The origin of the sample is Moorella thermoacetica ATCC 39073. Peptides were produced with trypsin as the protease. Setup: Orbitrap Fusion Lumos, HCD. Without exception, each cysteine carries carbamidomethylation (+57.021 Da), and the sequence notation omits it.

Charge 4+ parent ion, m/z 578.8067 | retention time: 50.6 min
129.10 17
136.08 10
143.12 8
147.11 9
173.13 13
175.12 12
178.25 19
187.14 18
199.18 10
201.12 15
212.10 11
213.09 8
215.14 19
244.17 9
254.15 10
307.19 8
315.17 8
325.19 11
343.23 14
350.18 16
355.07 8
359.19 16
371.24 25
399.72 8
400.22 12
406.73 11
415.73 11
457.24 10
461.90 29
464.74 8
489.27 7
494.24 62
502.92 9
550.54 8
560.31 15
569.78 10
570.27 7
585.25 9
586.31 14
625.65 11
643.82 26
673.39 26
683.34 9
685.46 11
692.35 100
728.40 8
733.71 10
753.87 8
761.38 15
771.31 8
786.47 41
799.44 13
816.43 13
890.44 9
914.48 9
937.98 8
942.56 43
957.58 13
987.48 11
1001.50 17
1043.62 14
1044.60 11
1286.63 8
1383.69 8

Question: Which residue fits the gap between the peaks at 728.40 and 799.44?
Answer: That is a gap of 71.04, so it matches alanine (A) (residue mass 71.04).

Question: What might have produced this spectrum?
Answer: LPNIPHASVPDGLSDADNKPVR
Confidence: 99%
Alternatives: nothing close

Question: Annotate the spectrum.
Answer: y1 (175.12), y5²⁺ (307.19), b3 (325.19), y3 (371.24), y7²⁺ (400.22), b8-H2O²⁺ (406.73), b8²⁺ (415.73), y13³⁺ (461.90), y21⁴⁺ (550.54), int. PDGLSD (585.25), y11²⁺ (586.31), y18³⁺ (625.65), y12²⁺ (643.82), y13-H2O²⁺ (683.34), y13²⁺ (692.35), y6 (728.40), y21³⁺ (733.71), y7 (799.44), y8 (914.48), y18²⁺ (937.98), y9 (1001.50), y12 (1286.63), y13 (1383.69)
Likely co-fragmented peptide: ITGVILADQVK (2+, m/z 578.85): y1 (147.11), b2 (215.14), y4 (489.27), y5 (560.31), y6 (673.39), y7 (786.47), y9 (942.56), y10 (1043.62)